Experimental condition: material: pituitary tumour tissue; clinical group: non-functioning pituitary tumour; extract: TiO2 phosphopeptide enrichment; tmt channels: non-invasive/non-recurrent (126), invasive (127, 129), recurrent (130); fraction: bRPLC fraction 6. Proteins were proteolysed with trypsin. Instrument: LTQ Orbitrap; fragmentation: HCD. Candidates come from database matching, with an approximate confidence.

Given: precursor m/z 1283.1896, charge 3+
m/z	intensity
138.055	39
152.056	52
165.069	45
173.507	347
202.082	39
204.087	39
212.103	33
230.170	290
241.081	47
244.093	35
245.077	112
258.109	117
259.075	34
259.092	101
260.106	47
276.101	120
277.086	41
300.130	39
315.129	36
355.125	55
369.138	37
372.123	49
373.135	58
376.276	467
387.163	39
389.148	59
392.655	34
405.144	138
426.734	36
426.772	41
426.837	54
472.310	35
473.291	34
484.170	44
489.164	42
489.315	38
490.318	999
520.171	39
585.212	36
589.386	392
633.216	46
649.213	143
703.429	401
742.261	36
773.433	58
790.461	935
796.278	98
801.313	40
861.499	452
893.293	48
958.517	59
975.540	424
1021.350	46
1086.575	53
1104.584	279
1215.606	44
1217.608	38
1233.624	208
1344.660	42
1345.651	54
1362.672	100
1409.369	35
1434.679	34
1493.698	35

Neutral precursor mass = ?
3846.547 Da, found by subtracting 1.00728 from the m/z and multiplying the difference by 3.

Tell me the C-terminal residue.
Lysine, i.e. K.

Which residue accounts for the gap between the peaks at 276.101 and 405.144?
The gap equals 129.043 and corresponds to glutamate (E), which has a residue mass of 129.043.

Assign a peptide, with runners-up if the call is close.
M[Oxidation]QEDEFDQGNQEQEDNSNAEMEEENASNVNK[TMT6plex]
How sure: 0.99

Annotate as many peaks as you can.
376.276 y1 +K[TMT6plex]
490.318 y2 +N
589.386 y3 +V
703.429 y4 +N
790.461 y5 +S
861.499 y6 +A
975.540 y7 +N
1104.584 y8 +E
1233.624 y9 +E
1362.672 y10 +E
1493.698 y11 +M
276.101 b2 +M[Oxidation]Q
405.144 b3 +E
520.171 b4 +D
649.213 b5 +E
796.278 b6 +F
472.310 y2-H2O
473.291 y2-NH3
773.433 y5-NH3
958.517 y7-NH3
1086.575 y8-H2O
1215.606 y9-H2O
1344.660 y10-H2O
1345.651 y10-NH3
212.103 b2-CH4SO
259.075 b2-NH3
585.212 b5-CH4SO
893.293 b7-H2O
1021.350 b8-H2O
202.082 internal-NS
241.081 internal-EE-H2O
244.093 internal-DQ
245.077 internal-ED
258.109 internal-QE
259.092 internal-EE
300.130 internal-QGN
315.129 internal-NAE
355.125 internal-QED-H2O
373.135 internal-QED
387.163 internal-NSNA
230.170 whole tag

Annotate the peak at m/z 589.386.
The peak at m/z 589.386 comes from y3, that is, the last 3 residues (VNK), charge 1+.